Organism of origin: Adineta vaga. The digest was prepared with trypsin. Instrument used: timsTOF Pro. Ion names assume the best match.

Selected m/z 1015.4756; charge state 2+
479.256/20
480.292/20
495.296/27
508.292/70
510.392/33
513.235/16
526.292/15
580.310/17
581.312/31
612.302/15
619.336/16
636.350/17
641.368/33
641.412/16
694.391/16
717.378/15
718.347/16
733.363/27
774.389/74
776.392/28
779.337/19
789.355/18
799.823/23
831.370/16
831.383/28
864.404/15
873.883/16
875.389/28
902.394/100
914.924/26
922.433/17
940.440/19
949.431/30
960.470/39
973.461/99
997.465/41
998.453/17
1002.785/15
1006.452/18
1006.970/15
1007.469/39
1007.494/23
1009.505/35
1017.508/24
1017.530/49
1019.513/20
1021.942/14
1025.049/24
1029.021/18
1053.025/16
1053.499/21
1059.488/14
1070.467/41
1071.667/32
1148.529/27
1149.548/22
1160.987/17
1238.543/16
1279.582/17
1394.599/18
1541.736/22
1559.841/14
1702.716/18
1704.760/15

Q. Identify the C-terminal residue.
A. Arginine, i.e. R.

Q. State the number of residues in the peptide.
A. Number of residues: 17.

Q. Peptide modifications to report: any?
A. Modifications to report: none.

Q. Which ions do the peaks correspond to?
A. 480.29 is a5; 508.29 is b5; 580.31 is y4; 636.35 is b6; 717.38 is y5; 733.36 is b7-H2O; 774.39 is y6; 864.40 is b8-H2O; 873.88 is y14++; 902.39 is y15++; 960.47 is y7; 1006.45 is prec-H2O++; 1006.97 is prec-NH3++; 1070.47 is b10; 1148.53 is y9; 1238.54 is b11-H2O; 1279.58 is y10; 1394.60 is y11

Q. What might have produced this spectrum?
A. LLGSHQDMGMWGHEYIR
Conf.: confident, 99%

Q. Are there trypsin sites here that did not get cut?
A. Zero.

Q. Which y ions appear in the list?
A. y4, y5, y6, y7, y9, y10, y11, y14 and y15.

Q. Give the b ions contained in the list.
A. b5, b6 and b10.

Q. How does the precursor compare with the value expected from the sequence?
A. That is an error of +3.4 ppm, since the calculated m/z is 1015.4722.